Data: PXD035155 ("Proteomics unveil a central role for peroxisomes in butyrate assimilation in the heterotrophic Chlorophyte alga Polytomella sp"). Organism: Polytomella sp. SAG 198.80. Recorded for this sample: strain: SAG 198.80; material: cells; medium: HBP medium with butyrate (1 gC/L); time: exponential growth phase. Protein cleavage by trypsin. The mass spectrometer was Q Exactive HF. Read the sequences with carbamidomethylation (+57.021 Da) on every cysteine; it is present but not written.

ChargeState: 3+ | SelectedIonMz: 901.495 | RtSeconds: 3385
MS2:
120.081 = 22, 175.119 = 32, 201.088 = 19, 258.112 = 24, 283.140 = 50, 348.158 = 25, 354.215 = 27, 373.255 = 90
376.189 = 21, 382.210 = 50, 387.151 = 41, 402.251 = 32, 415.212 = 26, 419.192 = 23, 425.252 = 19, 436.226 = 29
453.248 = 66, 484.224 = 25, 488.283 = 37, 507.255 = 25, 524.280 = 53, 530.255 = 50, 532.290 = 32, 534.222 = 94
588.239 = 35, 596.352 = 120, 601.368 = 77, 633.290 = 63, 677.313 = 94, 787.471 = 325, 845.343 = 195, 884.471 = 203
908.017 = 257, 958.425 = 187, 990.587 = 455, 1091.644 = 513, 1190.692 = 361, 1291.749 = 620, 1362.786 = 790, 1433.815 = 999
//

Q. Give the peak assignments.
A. 175.119 -> y1, 402.251 -> y3, 990.587 -> y8, 1091.644 -> y9, 1190.692 -> y10, 1291.749 -> y11, 1362.786 -> y12, 1433.815 -> y13, 908.017 -> y17++, 258.112 -> b3, 387.151 -> b4, 534.222 -> b5, 633.290 -> b6, 201.088 -> int(AE), 283.140 -> int(PAN), 348.158 -> int(AEF), 376.189 -> int(EFV), 382.210 -> int(PANV), 419.192 -> int(AAEF), 453.248 -> int(PANVA), 524.280 -> int(PANVAA), 120.081 -> F immonium

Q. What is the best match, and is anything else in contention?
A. DAAEFVLAAPANVAATVTPQHLLLNR, probability 99%